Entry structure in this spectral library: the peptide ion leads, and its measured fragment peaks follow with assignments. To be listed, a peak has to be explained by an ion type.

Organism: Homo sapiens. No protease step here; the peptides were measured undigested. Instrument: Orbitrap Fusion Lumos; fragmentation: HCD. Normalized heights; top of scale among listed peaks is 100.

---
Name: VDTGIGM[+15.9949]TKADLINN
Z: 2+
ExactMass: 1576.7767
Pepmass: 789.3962
productMz: [133.061, 187.107, 215.102, 217.081, 228.134, 229.092, 229.118, 230.077, 247.103, 256.092, 272.159, 274.103, 300.155, 316.150, 343.160, 355.160, 360.188, 373.171, 387.186, 458.260, 468.246, 486.255, 544.258, 553.264, 600.800, 609.803, 690.312, 773.347, 787.431, 791.360, 871.457, 888.475, 990.498, 1028.538, 1035.507, 1041.518, 1075.508, 1087.506, 1092.533, 1105.518, 1154.606, 1188.590, 1190.608, 1198.636, 1200.593, 1205.618, 1218.602, 1245.615, 1262.640, 1267.691, 1303.694, 1313.675, 1331.687, 1445.732, 1446.724]
rel: [27, 8, 24, 5, 14, 15, 5, 55, 100, 7, 7, 5, 4, 8, 8, 23, 9, 26, 15, 17, 5, 15, 4, 8, 5, 7, 7, 6, 8, 8, 4, 9, 8, 18, 6, 6, 22, 5, 48, 28, 11, 4, 6, 4, 8, 6, 53, 4, 8, 13, 5, 8, 30, 4, 6]
ann: ["y1", "a2", "b2", "int. DT", "int. IN", "y2-H2O", "int. DL", "y2-NH3", "y2", "int. DTG-H2O", "int. TGI", "int. DTG", "int. ADL", "b3", "y3-NH3", "b4-H2O", "y3", "b4", "int. DTGI", "a5", "b5-H2O", "b5", "b11-H2O++", "b11++", "b12-H2O++", "b12++", "b7", "b8-H2O", "y7", "b8", "y8-NH3", "y8", "b10", "y10-CH4SO", "y9", "b11-CH4SO", "y10-NH3", "b11-H2O", "y10", "b11", "b12-CH4SO", "y11-NH3", "a12", "y12-CH4SO", "b12-H2O", "y11", "b12", "y12-NH3", "y12", "b13-CH4SO", "a13", "b13-H2O", "b13", "b14", "b14 M+1"]
Match confidence: 0.99

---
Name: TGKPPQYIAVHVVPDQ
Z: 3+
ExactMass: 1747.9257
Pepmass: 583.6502
productMz: [110.071, 130.050, 136.075, 147.076, 159.076, 245.076, 262.103, 269.161, 287.171, 305.170, 323.170, 336.202, 341.145, 342.129, 359.155, 384.223, 386.702, 407.240, 588.315, 596.826, 609.334, 646.361, 687.376, 695.895, 696.396, 772.397, 801.934, 802.436, 864.455, 956.522, 977.547, 1027.594, 1055.585, 1140.602]
rel: [4, 50, 34, 77, 6, 10, 32, 3, 25, 10, 3, 8, 21, 24, 100, 10, 4, 16, 4, 90, 18, 71, 8, 49, 51, 33, 19, 23, 8, 7, 7, 3, 33, 3]
ann: ["imm. H", "y1-NH3", "imm. Y", "y1", "b2", "y2-NH3", "y2", "b3-H2O", "b3", "b6++", "int. PPQ", "int. VHV", "y3-H2O", "y3-NH3", "y3", "b4", "b7++", "int. AVHV", "b11-NH3++", "b11++", "b6", "b12++", "b13-NH3++", "b13++", "b13++ M+1", "b7", "b15++", "b15++ M+1", "y8", "b9", "y9", "a10", "b10", "y10"]
Match confidence: 0.99

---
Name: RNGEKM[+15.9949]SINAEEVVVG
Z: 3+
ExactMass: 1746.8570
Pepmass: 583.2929
productMz: [171.149, 175.107, 186.087, 199.144, 201.087, 201.123, 229.118, 274.176, 315.129, 358.161, 444.172, 457.214, 515.241, 523.758, 524.257, 559.273, 585.306, 614.791, 615.279, 623.795, 679.310, 679.808, 688.316, 728.848, 729.342, 732.347, 737.851, 778.378, 787.385, 904.463, 932.460, 1046.501, 1117.541]
rel: [6, 57, 4, 7, 3, 3, 4, 3, 3, 3, 7, 7, 2, 2, 3, 9, 3, 4, 5, 18, 5, 11, 97, 11, 25, 4, 100, 3, 28, 3, 6, 6, 3]
ann: ["int. VV-CO", "y2", "int. NA", "int. VV", "int. AE", "int. SI", "int. EV", "y3", "int. NAE", "b6-NH3++", "int. NAEE", "b4", "b9-NH3++", "b9++", "b9++ M+1", "b10++", "b5", "b11-H2O++", "b11-NH3++", "b11++", "b12-H2O++", "b12-NH3++", "b12++", "b13-H2O++", "b13-NH3++", "b6", "b13++", "b14-H2O++", "b14++", "a8", "b8", "b9", "b10"]
Match confidence: 0.99